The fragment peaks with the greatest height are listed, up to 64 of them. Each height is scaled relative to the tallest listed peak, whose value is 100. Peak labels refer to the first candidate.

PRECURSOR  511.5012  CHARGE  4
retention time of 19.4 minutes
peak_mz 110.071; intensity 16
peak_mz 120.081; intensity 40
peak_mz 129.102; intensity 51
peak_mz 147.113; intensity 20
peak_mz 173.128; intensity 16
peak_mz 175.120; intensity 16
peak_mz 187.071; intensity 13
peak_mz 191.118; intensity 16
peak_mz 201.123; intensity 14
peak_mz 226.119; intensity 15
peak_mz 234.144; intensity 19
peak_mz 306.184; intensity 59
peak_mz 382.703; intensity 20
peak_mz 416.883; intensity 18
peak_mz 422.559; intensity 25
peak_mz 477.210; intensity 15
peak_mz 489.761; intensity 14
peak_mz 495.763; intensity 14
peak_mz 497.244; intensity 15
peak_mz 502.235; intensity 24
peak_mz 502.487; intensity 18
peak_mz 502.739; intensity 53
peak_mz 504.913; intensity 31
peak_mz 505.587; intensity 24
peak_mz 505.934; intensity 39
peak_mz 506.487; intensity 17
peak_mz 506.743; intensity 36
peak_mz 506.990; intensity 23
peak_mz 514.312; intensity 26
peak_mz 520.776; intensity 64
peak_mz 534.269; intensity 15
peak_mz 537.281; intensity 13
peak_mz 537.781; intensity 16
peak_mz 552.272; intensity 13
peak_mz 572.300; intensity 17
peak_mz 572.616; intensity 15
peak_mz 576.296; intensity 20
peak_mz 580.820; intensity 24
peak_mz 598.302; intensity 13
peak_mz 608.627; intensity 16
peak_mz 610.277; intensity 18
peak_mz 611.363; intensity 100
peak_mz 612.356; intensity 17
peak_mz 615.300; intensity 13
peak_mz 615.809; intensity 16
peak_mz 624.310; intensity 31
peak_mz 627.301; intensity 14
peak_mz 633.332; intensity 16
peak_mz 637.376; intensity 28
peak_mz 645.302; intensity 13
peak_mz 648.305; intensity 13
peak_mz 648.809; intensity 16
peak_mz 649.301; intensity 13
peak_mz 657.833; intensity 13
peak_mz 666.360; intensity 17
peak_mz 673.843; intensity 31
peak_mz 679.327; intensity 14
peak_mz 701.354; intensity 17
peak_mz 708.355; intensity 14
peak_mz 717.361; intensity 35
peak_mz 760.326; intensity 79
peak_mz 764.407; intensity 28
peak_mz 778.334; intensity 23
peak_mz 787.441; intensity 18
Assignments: 110.071 H immonium | 129.102 y1-H2O | 147.113 y1 | 306.184 y5^2 | 422.559 y12^3 | 477.210 b4-H2O | 502.235 b9^2 | 514.312 y4 | 520.776 y10^2 | 576.296 y11-NH3^2 | 611.363 y5 | 633.332 y12^2 | 645.302 b6-H2O | 717.361 y14-H2O^2 | 760.326 b7-H2O | 778.334 b7
Rank 1: EDLHPADPQSGEGVPPNRK [90%]
Elemental formula: C86H135N27O31
Monoisotopic mass: 2041.9817 Da
Error: -3.0 ppm
Matched intensity: 38%
Bond coverage: 5 of 18
Precursor neutral mass: 2041.976 Da
Residues the ladder does not order: E1-D7, P8-Q9, S10-V14, P16-R18

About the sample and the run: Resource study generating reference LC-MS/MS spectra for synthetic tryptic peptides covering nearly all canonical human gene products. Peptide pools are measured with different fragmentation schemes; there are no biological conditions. The method of fragmentation was HCD. Material: synthetic peptides.